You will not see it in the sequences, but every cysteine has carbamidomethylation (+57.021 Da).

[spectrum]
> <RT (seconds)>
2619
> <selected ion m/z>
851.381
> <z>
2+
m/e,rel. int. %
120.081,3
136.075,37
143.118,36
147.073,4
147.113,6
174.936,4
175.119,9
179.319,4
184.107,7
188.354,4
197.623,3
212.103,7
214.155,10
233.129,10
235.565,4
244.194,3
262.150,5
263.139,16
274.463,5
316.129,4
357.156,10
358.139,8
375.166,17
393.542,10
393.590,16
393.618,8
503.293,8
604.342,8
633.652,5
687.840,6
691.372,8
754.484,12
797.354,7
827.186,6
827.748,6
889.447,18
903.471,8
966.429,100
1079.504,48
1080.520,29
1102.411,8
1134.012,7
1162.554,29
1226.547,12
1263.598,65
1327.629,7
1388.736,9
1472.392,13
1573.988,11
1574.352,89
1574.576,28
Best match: NPYTM(+15.99)IDCSTLQSR (secure, 99%)
PTMs: oxidation on M5
Calculated monoisotopic mass: 1700.7498 Da
Intensity explained: 47%
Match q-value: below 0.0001
From protein: Putative alpha-actinin (A0A3Q0KE94)
Observed mass: 1700.747 Da
Stretches of unproven order: N1-P2, D7-C8, L11-Q12
Ion assignments: 175.119 y1; 262.150 y2; 503.293 y4; 604.342 y5; 691.372 y6; 966.429 y8; 1079.504 y9; 1226.547 y10; 212.103 b2; 375.166 b3; 1162.554 y10-CH4SO; 1263.598 y11-CH4SO; 357.156 b3-H2O; 358.139 b3-NH3; 184.107 a2; 136.075 imm. Y

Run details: The sample material stems from Schistosoma mansoni. Conditions of this sample: material: esophageal fragment of adult worm; time: adult, 45 days after mouse infection. Proteins were proteolysed with trypsin. Measurements were performed with Q Exactive HF as the instrument.